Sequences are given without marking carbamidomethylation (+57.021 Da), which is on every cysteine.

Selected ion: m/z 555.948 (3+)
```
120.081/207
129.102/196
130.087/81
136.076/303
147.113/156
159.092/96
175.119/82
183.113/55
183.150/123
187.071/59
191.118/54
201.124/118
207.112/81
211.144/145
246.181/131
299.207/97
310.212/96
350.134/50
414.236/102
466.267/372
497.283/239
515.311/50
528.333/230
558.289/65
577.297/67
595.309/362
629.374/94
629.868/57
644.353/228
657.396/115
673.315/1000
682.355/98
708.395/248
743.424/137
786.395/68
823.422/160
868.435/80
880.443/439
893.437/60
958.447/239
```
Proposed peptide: KAVDSGDLGDLEGYVK (confident)
Modifications: none
Elemental formula: C72H116N18O27
Share of listed intensity explained: 64%
Backbone bonds with an ion: 11 of 15
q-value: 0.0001
From protein: Apolipoprotein/apolipophorin (BJF96_g5658, A0A2J8C1J6)
Residues: 312-327
Taxon: Verticillium dahliae
Neutral mass: 1664.822 Da
Interpreted peaks: y(1)-18 at 129.102, y(1)-17 at 130.087, Imm-Y at 136.076, y(1) at 147.113, b(2)-17 at 183.113, int(EG) at 187.071, y(2) at 246.181, b(3) at 299.207, int(EGY) at 350.134, b(4) at 414.236, y(4) at 466.267, b(6) at 558.289, y(5)-18 at 577.297, y(5) at 595.309, b(7) at 673.315, y(6) at 708.395, b(8) at 786.395, y(7) at 823.422, y(8) at 880.443, b(10) at 958.447

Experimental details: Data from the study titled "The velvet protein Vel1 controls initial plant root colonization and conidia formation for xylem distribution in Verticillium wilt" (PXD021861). Sample from Verticillium dahliae JR2. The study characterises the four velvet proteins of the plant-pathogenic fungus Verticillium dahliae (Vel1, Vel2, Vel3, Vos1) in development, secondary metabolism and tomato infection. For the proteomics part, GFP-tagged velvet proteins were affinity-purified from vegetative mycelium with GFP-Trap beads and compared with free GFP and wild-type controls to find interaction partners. Conditions of this sample: strain: JR2; material: mycelium; medium: potato dextrose medium; time: 72 h growth; extract: GFP-Trap affinity pull-down. Digestion of the proteins employed trypsin. Spectra from Q Exactive HF. Fragment peaks have been charge-reduced to 1+ wherever their charge could be determined.